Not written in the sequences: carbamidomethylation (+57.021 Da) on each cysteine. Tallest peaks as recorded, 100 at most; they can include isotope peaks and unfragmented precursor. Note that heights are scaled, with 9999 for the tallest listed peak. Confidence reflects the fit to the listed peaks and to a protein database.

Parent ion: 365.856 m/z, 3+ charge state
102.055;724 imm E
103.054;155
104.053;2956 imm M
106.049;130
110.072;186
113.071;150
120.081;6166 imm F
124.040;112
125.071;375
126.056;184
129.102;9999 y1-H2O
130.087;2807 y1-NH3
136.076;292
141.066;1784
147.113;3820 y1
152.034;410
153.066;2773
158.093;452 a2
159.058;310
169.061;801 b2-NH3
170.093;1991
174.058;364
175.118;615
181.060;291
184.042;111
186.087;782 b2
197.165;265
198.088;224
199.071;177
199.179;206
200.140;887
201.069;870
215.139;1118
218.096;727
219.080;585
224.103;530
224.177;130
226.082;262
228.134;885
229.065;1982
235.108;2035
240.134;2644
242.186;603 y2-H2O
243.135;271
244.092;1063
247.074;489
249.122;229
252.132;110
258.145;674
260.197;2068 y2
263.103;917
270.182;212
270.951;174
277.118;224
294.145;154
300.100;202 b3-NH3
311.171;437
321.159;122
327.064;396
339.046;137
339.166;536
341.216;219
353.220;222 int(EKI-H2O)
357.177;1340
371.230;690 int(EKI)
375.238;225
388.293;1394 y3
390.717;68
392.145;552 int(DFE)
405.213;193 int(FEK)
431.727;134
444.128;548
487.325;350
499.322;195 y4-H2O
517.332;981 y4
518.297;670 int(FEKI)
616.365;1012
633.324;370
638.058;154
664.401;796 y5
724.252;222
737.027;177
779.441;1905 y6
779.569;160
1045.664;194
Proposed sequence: ANMDFEKIK (high, 99%)
Chemical formula: C48H78N12O15S; Theoretical neutral mass: 1094.5430 Da; Explained intensity: 53%; Backbone bonds with an ion: 7 of 8; Protein: Putative peptidase (ygeY, A0A0B7GUD4); Neutral mass: 1094.546 Da

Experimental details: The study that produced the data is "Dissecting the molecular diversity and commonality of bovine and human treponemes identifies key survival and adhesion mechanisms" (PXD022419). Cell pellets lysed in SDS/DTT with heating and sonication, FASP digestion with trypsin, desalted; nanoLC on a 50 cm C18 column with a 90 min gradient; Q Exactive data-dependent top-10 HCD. Sample conditions: material: cell pellet. The enzyme used for digestion was trypsin. Analysis was carried out on Q Exactive.